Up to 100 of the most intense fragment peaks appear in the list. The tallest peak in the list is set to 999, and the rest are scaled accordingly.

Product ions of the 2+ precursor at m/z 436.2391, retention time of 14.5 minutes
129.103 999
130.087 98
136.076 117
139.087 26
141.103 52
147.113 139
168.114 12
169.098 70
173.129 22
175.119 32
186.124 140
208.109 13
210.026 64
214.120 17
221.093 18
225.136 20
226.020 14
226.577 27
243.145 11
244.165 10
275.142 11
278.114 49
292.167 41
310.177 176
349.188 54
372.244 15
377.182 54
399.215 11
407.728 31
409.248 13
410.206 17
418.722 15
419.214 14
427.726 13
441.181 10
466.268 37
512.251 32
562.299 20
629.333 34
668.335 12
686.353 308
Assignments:
mz,ion
129.10,y1-H2O+
130.09,y1-NH3+
136.08,immonium Y
147.11,y1+
168.11,b2-H2O+
169.10,b2-NH3+
186.12,b2+
221.09,int. GY
225.14,b3-H2O+
243.15,b3+
278.11,int. GYG
292.17,y2-H2O+
310.18,y2+
349.19,int. KGY
377.18,int. GYGV
399.22,y7-NH3++
407.73,y7++
409.25,y3+
427.73,p-NH3++
466.27,y4+
562.30,b6+
629.33,y5+
686.35,y6+
Candidate sequences:
1. GKGYGVYK - near certain, 99%
Modified residues: none
Formula: C41H62N10O11
Calculated monoisotopic mass: 870.4600 Da
Mass error: +4.2 ppm
Backbone bonds with an ion: 7 of 7
Observed mass: 870.464 Da

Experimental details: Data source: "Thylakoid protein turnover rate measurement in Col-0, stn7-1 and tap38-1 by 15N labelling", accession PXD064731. This sample is of Arabidopsis thaliana origin. Proteolysis: trypsin. The instrument was Orbitrap Exploris 240, and the fragmentation method was HCD.